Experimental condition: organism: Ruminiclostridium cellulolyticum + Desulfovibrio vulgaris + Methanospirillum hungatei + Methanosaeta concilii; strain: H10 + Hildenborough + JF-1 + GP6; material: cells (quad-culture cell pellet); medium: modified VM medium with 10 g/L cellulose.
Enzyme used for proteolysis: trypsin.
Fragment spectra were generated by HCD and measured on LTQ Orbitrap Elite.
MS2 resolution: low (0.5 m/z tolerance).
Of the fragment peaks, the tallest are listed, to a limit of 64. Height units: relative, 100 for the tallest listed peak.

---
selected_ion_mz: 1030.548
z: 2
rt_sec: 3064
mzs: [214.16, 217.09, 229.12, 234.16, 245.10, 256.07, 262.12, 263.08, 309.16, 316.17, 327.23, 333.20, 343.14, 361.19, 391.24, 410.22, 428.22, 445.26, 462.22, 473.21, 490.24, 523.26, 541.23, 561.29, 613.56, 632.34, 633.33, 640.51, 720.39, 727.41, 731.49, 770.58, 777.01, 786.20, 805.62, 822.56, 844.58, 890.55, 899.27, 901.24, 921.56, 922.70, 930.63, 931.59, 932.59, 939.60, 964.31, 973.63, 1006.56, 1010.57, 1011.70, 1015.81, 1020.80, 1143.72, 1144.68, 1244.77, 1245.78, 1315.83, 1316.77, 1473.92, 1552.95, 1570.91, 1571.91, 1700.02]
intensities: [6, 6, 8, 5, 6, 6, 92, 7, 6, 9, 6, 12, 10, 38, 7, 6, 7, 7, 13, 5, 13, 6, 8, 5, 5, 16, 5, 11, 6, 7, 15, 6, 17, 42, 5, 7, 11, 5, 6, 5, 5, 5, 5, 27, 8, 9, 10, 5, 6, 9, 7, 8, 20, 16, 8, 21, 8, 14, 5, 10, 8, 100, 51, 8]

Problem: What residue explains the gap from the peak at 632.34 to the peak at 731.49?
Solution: Measured gap 99.15 versus residue mass 99.07: a match to valine (V).

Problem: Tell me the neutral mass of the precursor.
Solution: Subtract 1.00728 from the m/z and multiply the result by 2: 2059.081 Da.

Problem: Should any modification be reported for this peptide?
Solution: The answer is no.

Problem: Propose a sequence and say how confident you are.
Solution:
1. FNVEPGTATLVSLVAVEGEK [high]

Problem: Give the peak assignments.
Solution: 234.16 = a2; 245.10 = b2-NH3; 262.12 = b2; 316.17 = y3-NH3; 333.20 = y3 or a3; 343.14 = b3-H2O; 361.19 = b3; 445.26 = y4-NH3; 462.22 = y4; 473.21 = b4-NH3; 490.24 = b4; 561.29 = y5; 632.34 = y6; 633.33 = y6 isotope; 727.41 = b7-H2O; 731.49 = y7; 777.01 = y16-H2O²⁺; 786.20 = y16²⁺; 844.58 = y8; 931.59 = y9; 932.59 = y9 isotope; 1143.72 = y11; 1144.68 = y11 isotope; 1244.77 = y12; 1245.78 = y12 isotope; 1315.83 = y13; 1316.77 = y13 isotope; 1473.92 = y15; 1552.95 = y16-H2O; 1570.91 = y16; 1571.91 = y16 isotope

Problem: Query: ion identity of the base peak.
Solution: For m/z 1570.91, the assignment is y16: the last 16 residues (PGTATLVSLVAVEGEK), charge 1+.

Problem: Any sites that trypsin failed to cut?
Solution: No, none.

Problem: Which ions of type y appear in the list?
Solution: y4, y5, y6, y7, y8, y9, y11, y12, y13, y15 and y16.